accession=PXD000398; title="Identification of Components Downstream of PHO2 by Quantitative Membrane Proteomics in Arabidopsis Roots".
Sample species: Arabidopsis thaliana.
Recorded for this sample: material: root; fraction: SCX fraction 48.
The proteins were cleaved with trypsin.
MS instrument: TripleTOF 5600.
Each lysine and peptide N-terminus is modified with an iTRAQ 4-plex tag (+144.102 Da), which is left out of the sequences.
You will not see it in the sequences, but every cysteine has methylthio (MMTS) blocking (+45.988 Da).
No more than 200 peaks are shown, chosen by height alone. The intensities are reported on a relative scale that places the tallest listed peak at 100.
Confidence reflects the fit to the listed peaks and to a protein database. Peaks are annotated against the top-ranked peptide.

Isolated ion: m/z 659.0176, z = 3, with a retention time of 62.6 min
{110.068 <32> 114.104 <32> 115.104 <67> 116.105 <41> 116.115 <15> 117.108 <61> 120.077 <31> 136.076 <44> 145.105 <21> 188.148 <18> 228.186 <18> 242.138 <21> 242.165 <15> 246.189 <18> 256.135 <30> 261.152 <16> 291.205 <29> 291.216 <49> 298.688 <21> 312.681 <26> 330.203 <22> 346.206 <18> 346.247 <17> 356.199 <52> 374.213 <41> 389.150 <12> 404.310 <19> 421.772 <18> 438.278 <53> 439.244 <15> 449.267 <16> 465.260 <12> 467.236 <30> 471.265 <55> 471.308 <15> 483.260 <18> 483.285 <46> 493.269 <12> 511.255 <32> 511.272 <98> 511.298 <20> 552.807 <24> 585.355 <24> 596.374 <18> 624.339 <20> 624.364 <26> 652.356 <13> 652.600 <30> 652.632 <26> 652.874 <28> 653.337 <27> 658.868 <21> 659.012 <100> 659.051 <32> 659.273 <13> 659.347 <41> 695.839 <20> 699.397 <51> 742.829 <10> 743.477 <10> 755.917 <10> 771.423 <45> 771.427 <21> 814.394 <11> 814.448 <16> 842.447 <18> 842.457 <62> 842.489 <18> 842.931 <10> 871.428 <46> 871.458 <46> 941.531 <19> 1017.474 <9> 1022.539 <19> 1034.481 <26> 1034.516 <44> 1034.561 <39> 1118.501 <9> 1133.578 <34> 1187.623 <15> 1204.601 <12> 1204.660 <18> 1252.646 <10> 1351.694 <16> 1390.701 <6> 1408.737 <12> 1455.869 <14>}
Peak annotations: 659.012 precursor(3+); 511.272 b4; 115.104 tag reporter; 842.457 b7; 117.108 tag reporter; 471.265 b8(2+); 438.278 y2; 356.199 b3-18; 699.397 y4; 291.216 y1; 871.458 y14-18(2+); 871.428 y6; 136.076 imm. Y; 1034.516 y7; 116.105 tag reporter; 374.213 b3; 659.347 precursor(3+) isotope; 1133.578 y8; 114.104 tag reporter; 653.337 precursor-17(3+); 312.681 b5(2+); 624.364 b5; 552.807 b9(2+); 585.355 y3; 771.427 b6; 695.839 b12(2+); 941.531 b8; 188.148 a1; 1351.694 y10; 116.115 tag reporter; 493.269 b4-18; 1204.601 y9; 842.931 b14(2+); 1017.474 y7-17; 1390.701 b12
Best hit: AGTHIFAVYGDNFFK, secure
Precursor mass error: +3.4 ppm
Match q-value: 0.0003
Measured neutral mass: 1974.031 Da